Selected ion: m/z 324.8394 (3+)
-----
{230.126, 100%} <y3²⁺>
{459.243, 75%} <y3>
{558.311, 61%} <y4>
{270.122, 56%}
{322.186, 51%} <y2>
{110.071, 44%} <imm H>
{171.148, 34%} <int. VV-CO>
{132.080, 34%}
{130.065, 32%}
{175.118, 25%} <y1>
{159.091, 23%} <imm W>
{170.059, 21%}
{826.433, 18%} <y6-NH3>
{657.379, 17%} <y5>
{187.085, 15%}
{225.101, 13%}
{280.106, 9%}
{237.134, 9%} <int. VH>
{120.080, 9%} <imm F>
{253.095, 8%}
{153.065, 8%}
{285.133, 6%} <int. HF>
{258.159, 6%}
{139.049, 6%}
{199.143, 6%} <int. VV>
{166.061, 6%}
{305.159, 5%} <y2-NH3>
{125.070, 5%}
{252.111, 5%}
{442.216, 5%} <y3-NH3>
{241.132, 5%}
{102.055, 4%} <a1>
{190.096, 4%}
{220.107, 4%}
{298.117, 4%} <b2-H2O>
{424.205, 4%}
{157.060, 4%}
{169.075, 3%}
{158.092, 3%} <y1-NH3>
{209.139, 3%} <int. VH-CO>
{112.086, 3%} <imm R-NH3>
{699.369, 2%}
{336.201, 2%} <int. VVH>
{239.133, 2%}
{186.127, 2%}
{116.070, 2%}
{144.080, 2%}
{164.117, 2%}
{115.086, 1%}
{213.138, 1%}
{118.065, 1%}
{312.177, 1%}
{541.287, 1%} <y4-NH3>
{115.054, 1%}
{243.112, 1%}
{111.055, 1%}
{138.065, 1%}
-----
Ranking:
1. EWVVHFR, 0.99
Modified residues: none
Elemental formula: C47H65N13O10
Monoisotopic mass: 971.4977 Da
Mass error: -1.4 ppm
Intensity explained: 65%
Backbone bonds with an ion: 5 of 6
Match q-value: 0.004
Order not fixed by the main ion series: E1-W2

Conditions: Peptides were generated by digestion with trypsin. Spectrometer: Q Exactive. Note that fragments of known charge are reported as if singly charged.